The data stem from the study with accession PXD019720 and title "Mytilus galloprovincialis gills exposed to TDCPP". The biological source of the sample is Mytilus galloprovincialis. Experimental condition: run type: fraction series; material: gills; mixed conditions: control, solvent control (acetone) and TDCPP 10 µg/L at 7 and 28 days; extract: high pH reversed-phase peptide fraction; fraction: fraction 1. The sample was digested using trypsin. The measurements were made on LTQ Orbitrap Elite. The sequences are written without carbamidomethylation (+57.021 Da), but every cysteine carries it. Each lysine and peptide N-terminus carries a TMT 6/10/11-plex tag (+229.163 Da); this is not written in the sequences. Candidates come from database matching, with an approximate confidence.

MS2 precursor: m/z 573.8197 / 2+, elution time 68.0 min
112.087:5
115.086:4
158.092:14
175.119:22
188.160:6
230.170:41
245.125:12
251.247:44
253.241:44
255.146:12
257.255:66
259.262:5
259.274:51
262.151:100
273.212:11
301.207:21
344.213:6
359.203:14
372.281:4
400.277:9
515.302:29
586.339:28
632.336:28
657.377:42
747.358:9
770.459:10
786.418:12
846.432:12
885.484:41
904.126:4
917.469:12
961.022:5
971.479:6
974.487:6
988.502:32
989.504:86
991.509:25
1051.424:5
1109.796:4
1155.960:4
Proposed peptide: AVDAAIDSR
Match confidence: very high, 99%
Lower-ranked matches: nothing close
Formula: C45[13C]4H84N13[15N]O17
Monoisotopic mass: 1145.6243 Da
Precursor error: +0.4 ppm
Precursor neutral mass: 1145.625 Da
Residues whose order the peaks leave open: none
Peak annotations:
112.087:5 immonium R-NH3
115.086:4 none
158.092:14 y1-NH3
175.119:22 y1
188.160:6 none
230.170:41 whole tag
245.125:12 y2-NH3
251.247:44 none
253.241:44 none
255.146:12 none
257.255:66 none
259.262:5 none
259.274:51 none
262.151:100 y2
273.212:11 a1
301.207:21 b1
344.213:6 none
359.203:14 none
372.281:4 a2
400.277:9 b2
515.302:29 b3
586.339:28 b4
632.336:28 y6
657.377:42 b5
747.358:9 y7
770.459:10 b6
786.418:12 none
846.432:12 y8
885.484:41 b7
904.126:4 none
917.469:12 none
961.022:5 none
971.479:6 none
974.487:6 none
988.502:32 none
989.504:86 none
991.509:25 none
1051.424:5 none
1109.796:4 none
1155.960:4 none